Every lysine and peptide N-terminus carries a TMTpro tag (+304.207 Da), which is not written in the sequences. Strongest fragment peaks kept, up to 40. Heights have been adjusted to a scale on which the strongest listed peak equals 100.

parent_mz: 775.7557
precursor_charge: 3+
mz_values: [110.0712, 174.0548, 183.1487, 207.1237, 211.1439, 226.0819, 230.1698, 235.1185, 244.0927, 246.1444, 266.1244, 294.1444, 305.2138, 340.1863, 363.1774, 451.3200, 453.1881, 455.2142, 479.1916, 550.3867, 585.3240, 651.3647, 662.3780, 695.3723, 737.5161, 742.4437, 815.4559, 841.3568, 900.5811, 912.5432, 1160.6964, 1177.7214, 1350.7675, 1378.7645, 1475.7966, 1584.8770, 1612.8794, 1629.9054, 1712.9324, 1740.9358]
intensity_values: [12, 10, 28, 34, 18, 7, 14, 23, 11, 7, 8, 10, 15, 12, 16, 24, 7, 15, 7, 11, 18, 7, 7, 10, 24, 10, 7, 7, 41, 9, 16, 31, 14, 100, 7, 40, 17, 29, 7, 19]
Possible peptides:
1. KYPYW[Dioxidation]PHQPIENL	probable
PTMs: dioxidation on W5; Formula: C98[13C]14H163N21[15N]4O28; Precursor mass error: +0.1 ppm; From protein: ATP synthase peripheral stalk subunit d, mitochondrial (Atp5pd, Q9DCX2); Residues: 149-161; Residues whose order the peaks leave open: P3-Y4, P6-H7, P9-E11, N12-L13
Ion assignments: Imm-H = 110.0712 | y2 = 246.1444 | tag ion = 305.2138 | PIE internal = 340.1863 | PHQ internal = 363.1774 | W[Dioxidation]PH internal = 453.1881 | PYW[Dioxidation] internal = 479.1916 | y5 = 585.3240 | y6-H2O = 695.3723 | b1 = 737.5161 | PYW[Dioxidation]PHQ internal = 841.3568 | b2 = 900.5811 | b4 = 1160.6964 | a5 = 1350.7675 | b5 = 1378.7645 | a7 = 1584.8770 | b7 = 1612.8794 | a8 = 1712.9324 | b8 = 1740.9358

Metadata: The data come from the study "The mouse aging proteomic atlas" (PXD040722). The material is from Mus musculus. Cleavage enzyme: trypsin. The measurements were made on Orbitrap Fusion Lumos.